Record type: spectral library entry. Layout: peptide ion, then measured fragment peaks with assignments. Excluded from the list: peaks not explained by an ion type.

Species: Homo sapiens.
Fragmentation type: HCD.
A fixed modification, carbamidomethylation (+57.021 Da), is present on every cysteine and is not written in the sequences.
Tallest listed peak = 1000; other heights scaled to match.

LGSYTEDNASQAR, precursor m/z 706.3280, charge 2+
```
x=102.055 y=117 imm. E
x=136.075 y=625 imm. Y
x=171.112 y=270 b2
x=175.119 y=285 y1
x=231.098 y=67 int TE
x=240.134 y=103 b3-H2O
x=246.156 y=127 y2
x=258.144 y=266 b3
x=461.244 y=233 y4
x=504.244 y=99 b5-H2O
x=532.281 y=97 y5
x=612.268 y=190 y11-H2O(2+)
x=646.325 y=301 y6
x=697.318 y=93 precursor-H2O(2+)
x=697.810 y=83 precursor-NH3(2+)
x=761.356 y=590 y7
x=890.400 y=684 y8
x=991.443 y=1000 y9
x=1154.490 y=100 y10
```
Est. probability: 99%